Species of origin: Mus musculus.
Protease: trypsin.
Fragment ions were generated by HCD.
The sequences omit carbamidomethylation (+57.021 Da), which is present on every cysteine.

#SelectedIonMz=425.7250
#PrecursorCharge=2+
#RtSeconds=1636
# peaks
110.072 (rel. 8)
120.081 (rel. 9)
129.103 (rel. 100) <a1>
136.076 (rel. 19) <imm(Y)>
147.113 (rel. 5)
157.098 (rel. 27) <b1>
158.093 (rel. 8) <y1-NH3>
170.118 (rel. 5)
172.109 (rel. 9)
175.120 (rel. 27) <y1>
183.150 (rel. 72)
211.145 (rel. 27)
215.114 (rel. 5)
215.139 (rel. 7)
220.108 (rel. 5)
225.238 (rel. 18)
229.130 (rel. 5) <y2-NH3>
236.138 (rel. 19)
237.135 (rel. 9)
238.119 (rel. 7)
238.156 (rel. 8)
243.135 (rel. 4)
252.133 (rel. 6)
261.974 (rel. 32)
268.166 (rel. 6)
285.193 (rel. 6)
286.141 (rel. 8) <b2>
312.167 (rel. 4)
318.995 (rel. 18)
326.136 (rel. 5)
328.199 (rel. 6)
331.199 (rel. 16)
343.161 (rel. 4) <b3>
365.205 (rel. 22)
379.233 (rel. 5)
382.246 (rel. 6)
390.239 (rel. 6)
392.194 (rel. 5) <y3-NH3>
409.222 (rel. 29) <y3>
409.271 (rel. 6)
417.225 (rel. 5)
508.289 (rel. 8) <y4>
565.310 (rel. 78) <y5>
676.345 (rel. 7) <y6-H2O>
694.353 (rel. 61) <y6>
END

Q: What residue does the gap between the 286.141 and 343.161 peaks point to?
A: The two peaks differ by 57.020; this matches glycine (G), residue mass 57.021.

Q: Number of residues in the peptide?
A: A total of 7 residues.

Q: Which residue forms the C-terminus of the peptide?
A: R (arginine).

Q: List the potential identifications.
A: [Carbamyl]-IEGVYAR, fairly confident, 85%

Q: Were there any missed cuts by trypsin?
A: There are none.

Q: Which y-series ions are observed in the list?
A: y1, y3, y4, y5 and y6.